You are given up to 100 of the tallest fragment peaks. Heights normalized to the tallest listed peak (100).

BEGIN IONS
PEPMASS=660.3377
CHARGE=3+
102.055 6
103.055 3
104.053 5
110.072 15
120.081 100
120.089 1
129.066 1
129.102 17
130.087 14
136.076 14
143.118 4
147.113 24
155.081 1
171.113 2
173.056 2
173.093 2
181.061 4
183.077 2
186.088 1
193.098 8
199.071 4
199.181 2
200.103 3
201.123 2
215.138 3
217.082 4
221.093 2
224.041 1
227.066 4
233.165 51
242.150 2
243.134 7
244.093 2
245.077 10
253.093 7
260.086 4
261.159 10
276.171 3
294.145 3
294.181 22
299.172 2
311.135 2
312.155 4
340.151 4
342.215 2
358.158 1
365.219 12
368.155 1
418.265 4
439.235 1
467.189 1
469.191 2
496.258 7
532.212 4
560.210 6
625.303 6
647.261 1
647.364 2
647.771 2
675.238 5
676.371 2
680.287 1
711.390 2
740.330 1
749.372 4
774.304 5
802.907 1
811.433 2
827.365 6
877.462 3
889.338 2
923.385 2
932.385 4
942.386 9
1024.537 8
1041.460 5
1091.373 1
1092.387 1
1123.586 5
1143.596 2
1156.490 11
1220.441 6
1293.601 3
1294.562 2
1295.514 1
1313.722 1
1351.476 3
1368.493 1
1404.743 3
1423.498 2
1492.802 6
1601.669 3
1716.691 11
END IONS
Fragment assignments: 120.081 is imm(F) | 147.113 is y(1) | 129.102 is y(1)-H2O | 130.087 is y(1)-NH3 | 245.077 is b(2) | 1024.537 is y(9) | 1492.802 is y(14) | 102.055 is a(1) | 1123.586 is y(10) | 340.151 is b(3)-H2O | 227.066 is b(2)-H2O | 217.082 is a(2) | 418.265 is y(4) | 749.372 is y(7) | 1404.743 is y(13)-NH3 | 877.462 is y(8) | 201.123 is y(4)-NH3^2+ | 299.172 is internal QGI | 811.433 is y(15)^2+ | 469.191 is b(4)-H2O | 711.390 is y(13)^2+ | 647.364 is y(12)^2+ | 439.235 is y(8)^2+ | 358.158 is b(3) | 802.907 is y(15)-NH3^2+
ID: EDLEAQGIVFKDTDSALK
Confidence: 99%
Close rivals: -
Mods: none
Error: +0.9 ppm
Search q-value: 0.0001
Source protein: Iron-sulfur cluster assembly protein SufB (sufB, O32162)
Position in protein: 134-151
Taxon: Bacillus subtilis
Residues the ladder does not order: E1-D2, G7-I8, D12-D14, S15-L17

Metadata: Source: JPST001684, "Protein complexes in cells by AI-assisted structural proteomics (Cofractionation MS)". organism=Bacillus subtilis subsp. subtilis str. 168. Conditions of this sample: strain: 168. Proteolytic enzyme: trypsin. MS/MS acquired on Q Exactive.